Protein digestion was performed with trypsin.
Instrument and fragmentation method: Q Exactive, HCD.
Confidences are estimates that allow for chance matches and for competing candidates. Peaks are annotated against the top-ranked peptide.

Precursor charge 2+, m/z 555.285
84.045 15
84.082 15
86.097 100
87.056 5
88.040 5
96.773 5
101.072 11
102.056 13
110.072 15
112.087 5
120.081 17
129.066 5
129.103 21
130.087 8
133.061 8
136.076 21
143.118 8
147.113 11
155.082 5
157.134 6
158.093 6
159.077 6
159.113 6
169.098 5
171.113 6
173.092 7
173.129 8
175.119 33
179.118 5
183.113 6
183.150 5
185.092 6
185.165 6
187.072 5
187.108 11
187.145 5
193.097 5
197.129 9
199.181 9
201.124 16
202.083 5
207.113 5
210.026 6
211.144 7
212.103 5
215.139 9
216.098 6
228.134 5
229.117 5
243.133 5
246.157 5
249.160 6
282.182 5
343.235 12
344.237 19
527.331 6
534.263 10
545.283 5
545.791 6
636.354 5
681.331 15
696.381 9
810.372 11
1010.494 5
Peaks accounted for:
ion	m/z
immonium E-H2O	84.05
immonium L/I	86.10
immonium E	102.06
immonium R-NH3	112.09
immonium F	120.08
y(1)-NH3	158.09
a(2)	159.11
b(2)-H2O	169.10
y(1)	175.12
b(2)	187.11
int. SGG	202.08
y(2)	246.16
b(3)-H2O	282.18
y(6)	534.26
y(7)	681.33
y(8)	810.37
y(10)	1010.49
Assignment: VSLEFSSGGAR (99%)
Modified residues: none | Molecular formula: C47H76N14O17 | Theoretical neutral mass: 1108.5513 Da | Share of listed intensity explained: 42% | Cleavages seen: 7 of 10 | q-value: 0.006